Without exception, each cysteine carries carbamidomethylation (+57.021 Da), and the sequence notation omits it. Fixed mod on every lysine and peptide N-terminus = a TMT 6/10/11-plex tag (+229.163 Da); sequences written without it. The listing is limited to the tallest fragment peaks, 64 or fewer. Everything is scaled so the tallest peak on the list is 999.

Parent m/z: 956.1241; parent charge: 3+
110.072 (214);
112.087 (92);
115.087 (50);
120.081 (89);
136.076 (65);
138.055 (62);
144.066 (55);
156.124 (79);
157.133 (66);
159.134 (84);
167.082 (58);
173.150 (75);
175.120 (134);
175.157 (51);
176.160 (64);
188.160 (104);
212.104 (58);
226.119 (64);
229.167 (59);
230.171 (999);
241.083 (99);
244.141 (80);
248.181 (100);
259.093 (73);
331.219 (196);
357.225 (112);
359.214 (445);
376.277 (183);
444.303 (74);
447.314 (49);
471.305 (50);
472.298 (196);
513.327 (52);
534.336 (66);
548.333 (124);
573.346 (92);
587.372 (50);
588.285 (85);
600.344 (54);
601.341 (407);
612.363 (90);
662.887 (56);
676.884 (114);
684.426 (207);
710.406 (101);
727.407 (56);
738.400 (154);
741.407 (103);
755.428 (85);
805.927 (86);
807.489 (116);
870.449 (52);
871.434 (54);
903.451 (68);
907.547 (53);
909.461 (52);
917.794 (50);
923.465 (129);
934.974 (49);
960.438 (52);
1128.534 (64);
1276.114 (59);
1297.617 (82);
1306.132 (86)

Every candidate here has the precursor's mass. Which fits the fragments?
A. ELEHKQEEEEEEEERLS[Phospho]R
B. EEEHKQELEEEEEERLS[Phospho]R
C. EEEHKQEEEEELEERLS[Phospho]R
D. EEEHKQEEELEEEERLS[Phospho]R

The peptide is ELEHKQEEEEEEEERLS[Phospho]R (A). Matched b and y fragment ions: 13 for A, 7 for B, 3 for C and 5 for D.

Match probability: 99%
Assigned peaks: 230.17 (cleaved tag), 359.21 (b1), 601.34 (b3), 110.07 (imm(H)), 472.30 (b2), 331.22 (a1), 738.40 (b4), 175.12 (y1), 923.47 (precursor-H3PO4 3+), 548.33 (b5 2+), 676.88 (b7 2+), 357.23 (y3-H3PO4), 741.41 (b8 2+), 710.41 (a4), 241.08 (internal-EE-H2O), 573.35 (a3), 112.09 (imm(R-NH3)), 612.36 (b6 2+), 805.93 (b9 2+), 244.14 (y2-H3PO4), 444.30 (a2), 259.09 (internal-EE), 1128.53 (b14 2+), 513.33 (y4-H3PO4), 870.45 (b10 2+), 934.97 (b11 2+)